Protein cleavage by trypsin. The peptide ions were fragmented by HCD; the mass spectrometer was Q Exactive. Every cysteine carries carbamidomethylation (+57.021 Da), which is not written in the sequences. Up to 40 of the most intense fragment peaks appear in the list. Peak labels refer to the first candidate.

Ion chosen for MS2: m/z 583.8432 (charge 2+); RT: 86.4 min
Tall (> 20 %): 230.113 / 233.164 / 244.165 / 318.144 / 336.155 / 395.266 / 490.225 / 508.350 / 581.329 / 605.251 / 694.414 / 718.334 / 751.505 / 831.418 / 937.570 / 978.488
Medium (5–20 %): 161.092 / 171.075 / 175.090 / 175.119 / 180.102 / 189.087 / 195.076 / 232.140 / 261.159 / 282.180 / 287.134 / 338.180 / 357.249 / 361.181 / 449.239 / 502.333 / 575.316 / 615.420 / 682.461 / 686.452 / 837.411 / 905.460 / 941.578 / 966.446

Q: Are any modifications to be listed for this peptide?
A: None to report.

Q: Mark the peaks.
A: y2 at 244.165 | y3 at 357.249 | y7 at 751.505 | y9 at 937.570 | b2 at 230.113 | b3 at 287.134 | PAI internal at 282.180 | PAIL internal at 395.266 | PAILI internal at 508.350

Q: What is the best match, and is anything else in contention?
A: TQGEPAILIPK - almost certain, 99%
Likely co-fragmented peptide: STFLIDEEGR (2+), giving y1 at 175.119 | b2 at 189.087 | y2 at 232.140 | b3 at 336.155 | y3 at 361.181 | b4 at 449.239 | y4 at 490.225 | y5 at 605.251 | y6 at 718.334 | y7 at 831.418 | y8 at 978.488